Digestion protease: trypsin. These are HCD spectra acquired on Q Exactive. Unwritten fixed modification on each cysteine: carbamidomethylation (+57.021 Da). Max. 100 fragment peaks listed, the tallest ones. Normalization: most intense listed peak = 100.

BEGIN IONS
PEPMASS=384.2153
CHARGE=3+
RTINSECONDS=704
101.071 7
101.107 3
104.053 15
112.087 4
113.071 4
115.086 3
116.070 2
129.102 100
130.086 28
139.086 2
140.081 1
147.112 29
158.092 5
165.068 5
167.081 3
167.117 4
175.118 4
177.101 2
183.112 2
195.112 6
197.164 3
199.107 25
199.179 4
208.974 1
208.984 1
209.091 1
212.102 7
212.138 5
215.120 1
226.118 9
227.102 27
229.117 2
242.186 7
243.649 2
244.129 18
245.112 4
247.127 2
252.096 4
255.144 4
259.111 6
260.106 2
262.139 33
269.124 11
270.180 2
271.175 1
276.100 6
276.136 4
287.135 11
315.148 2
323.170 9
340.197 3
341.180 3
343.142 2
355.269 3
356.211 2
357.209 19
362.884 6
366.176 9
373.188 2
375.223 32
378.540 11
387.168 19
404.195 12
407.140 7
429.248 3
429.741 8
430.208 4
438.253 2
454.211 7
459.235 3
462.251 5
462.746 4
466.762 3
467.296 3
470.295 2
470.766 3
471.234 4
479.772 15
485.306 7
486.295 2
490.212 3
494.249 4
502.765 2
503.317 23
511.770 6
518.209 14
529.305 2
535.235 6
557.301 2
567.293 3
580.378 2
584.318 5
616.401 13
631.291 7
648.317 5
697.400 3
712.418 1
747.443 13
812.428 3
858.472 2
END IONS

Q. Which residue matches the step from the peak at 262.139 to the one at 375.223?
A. A gap of 113.084 fits leucine or isoleucine (L/I), residue mass 113.084.

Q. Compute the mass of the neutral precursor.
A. It is 1149.624 Da, since (m/z − 1.00728) × 3 gives that value.

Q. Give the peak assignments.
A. [(147.112, "y1 +K"), (262.139, "y2 +D"), (375.223, "y3 +L"), (503.317, "y4 +K"), (616.401, "y5 +L"), (747.443, "y6 +M"), (438.253, "y7^2 +Q"), (511.770, "y8^2 +M[+15.9949]"), (276.136, "b2 +KM[+15.9949]"), (404.195, "b3 +Q"), (535.235, "b4 +M"), (648.317, "b5 +L"), (502.765, "b8^2 +KLD"), (129.102, "y1-H2O"), (130.086, "y1-NH3"), (244.129, "y2-H2O"), (245.112, "y2-NH3"), (357.209, "y3-H2O"), (485.306, "y4-H2O"), (486.295, "y4-NH3"), (243.649, "y4-NH3^2"), (858.472, "y7-NH3"), (429.248, "y7-H2O^2"), (429.741, "y7-NH3^2"), (479.772, "y8-CH4SO^2"), (212.138, "b2-CH4SO"), (259.111, "b2-NH3"), (340.197, "b3-CH4SO"), (387.168, "b3-NH3"), (471.234, "b4-CH4SO"), (518.209, "b4-NH3"), (584.318, "b5-CH4SO"), (631.291, "b5-NH3"), (712.418, "b6-CH4SO"), (494.249, "b8-NH3^2"), (101.107, "a1"), (362.884, "precursor-CH4SO^3"), (378.540, "precursor-NH3^3"), (229.117, "int(LD)"), (242.186, "int(LK)"), (260.106, "int(QM)"), (276.100, "int(M[+15.9949]Q)"), (355.269, "int(LKL)"), (373.188, "int(QML)"), (407.140, "int(M[+15.9949]QM)"), (470.295, "int(LKLD)"), (101.071, "Q immonium"), (104.053, "M immonium")]

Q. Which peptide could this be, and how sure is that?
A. KM[+15.9949]QMLKLDK - very high